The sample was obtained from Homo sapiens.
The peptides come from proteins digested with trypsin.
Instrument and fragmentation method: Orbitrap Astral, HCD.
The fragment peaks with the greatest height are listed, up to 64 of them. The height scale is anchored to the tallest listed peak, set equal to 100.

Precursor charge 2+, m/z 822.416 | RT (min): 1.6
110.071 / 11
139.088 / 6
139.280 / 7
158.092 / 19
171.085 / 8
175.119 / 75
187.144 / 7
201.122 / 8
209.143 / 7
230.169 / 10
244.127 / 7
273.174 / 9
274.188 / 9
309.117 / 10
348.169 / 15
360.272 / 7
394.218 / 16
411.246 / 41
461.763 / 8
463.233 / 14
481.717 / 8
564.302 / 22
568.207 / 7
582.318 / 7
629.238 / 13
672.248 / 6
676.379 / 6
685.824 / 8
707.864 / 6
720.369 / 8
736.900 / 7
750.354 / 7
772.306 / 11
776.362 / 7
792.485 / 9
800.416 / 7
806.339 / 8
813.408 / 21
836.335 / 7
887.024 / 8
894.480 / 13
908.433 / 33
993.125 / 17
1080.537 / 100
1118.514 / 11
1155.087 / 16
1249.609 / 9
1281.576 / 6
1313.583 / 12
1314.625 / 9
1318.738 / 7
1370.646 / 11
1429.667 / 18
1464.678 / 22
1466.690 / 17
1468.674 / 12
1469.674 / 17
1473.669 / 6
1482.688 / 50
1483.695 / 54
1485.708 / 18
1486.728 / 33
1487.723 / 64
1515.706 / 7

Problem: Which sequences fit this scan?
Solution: (tmtpro)-SGDGEGTPVEHVR
How sure: high

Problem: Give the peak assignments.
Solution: {"175.119": "y1", "274.188": "y2", "411.246": "y3", "894.480": "y8", "1080.537": "y10", "564.302": "b3", "750.354": "b5", "908.433": "b7", "1370.646": "b11", "685.824": "b11^2", "158.092": "y1-17", "394.218": "y3-17", "813.408": "precursor-18^2", "110.071": "Imm-H"}

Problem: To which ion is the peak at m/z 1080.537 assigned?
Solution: For m/z 1080.537, the assignment is y10: the last 10 residues (GEGTPVEHVR), charge 1+.

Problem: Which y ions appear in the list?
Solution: y1, y2, y3, y8 and y10.

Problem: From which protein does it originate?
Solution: Cytoplasmic FMR1-interacting protein 1 (CYFIP1, Q7L576), residues 1228 to 1240.

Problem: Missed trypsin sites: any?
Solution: No missed sites.